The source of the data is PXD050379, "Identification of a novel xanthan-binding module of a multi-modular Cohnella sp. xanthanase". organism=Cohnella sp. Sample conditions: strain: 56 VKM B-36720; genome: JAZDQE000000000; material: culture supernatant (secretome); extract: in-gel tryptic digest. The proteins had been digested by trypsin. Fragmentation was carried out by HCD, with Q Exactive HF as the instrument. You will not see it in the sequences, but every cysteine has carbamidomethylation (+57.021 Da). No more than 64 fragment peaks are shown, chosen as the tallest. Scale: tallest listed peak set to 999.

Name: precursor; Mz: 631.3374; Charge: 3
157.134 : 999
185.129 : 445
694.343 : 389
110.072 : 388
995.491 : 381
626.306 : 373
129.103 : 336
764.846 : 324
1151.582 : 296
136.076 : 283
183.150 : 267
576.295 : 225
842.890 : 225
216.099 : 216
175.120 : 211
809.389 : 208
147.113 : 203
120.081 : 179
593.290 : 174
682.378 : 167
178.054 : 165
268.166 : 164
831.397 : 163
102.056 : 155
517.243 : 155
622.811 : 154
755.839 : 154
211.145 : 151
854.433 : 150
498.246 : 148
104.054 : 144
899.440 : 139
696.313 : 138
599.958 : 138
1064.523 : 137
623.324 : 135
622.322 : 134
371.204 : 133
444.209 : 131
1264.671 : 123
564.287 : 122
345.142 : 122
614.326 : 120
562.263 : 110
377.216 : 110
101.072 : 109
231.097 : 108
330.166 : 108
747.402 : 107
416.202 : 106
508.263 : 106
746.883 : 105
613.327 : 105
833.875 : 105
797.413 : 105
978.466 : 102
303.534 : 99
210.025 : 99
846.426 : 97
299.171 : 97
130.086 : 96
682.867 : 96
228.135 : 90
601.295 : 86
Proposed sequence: ALNTEVLGVSVDSVHSHK (high, 99%)
PTMs: none
Molecular formula: C81H134N24O28
Calculated monoisotopic mass: 1890.9799 Da
Precursor mass error: +5.5 ppm
Explained intensity: 46%
Cleavages seen: 11 of 17
Residues the ladder does not order: A1-L2, G8-V9, S10-V11, D12-V14, S16-H17
Peak labels: y1 = 147.113; y3 = 371.204; y4 = 508.263; y7 = 809.389; y9 = 995.491; y9++ = 498.246; y11 = 1151.582; y11++ = 576.295; y12 = 1264.671; y13++ = 682.378; y14++ = 746.883; y15++ = 797.413; y16++ = 854.433; b2 = 185.129; b3 = 299.171; y1-H2O = 129.103; y1-NH3 = 130.086; y9-NH3 = 978.466; a2 = 157.134; int TEV = 330.166; int NTE = 345.142; int NTEV = 444.209; Imm-E = 102.056; Imm-H = 110.072